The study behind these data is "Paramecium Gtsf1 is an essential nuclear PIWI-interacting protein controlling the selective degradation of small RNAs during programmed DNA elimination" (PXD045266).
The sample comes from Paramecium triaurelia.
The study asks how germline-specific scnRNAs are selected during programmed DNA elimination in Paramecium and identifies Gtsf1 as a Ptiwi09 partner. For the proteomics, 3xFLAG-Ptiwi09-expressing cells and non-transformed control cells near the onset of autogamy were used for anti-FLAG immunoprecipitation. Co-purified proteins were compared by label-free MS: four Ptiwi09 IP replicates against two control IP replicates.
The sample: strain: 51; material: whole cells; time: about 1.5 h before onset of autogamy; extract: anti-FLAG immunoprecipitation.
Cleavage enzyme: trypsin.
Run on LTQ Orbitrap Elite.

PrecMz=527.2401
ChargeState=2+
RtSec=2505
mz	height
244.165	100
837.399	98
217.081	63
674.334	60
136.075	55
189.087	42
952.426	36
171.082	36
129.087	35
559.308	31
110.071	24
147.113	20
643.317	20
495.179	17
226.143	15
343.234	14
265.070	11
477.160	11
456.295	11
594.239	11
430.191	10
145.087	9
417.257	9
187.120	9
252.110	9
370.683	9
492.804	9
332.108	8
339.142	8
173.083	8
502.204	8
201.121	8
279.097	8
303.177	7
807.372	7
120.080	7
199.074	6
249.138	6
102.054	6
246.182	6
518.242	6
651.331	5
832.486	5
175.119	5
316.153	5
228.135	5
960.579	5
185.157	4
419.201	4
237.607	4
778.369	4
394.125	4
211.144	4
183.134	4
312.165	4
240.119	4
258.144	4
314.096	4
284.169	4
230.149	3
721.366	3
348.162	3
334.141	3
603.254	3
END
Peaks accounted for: y1 147.113; y2 244.165; y3 343.234; y5 559.308; y6 674.334; y7 837.399; y7²⁺ 419.201; y8 952.426; b2 217.081; b2-H2O 199.074; b4-H2O 477.160; a2 189.087; internal DY 279.097; internal DSE-H2O 314.096; internal DSE 332.108; internal DYD 394.125; imm. E 102.054; imm. Y 136.075
Rank 1: TDYDSEVPK (confidence 99%)
Mods: none
Elemental formula: C45H68N10O19
Monoisotopic mass: 1052.4662 Da
Cleavages seen: 7 of 8
Protein: RNA helicase (POCTA_138.1.T0130211, A0A8S1SRF8)
Location: 1208-1216
Order not shown by the fragments: S5-E6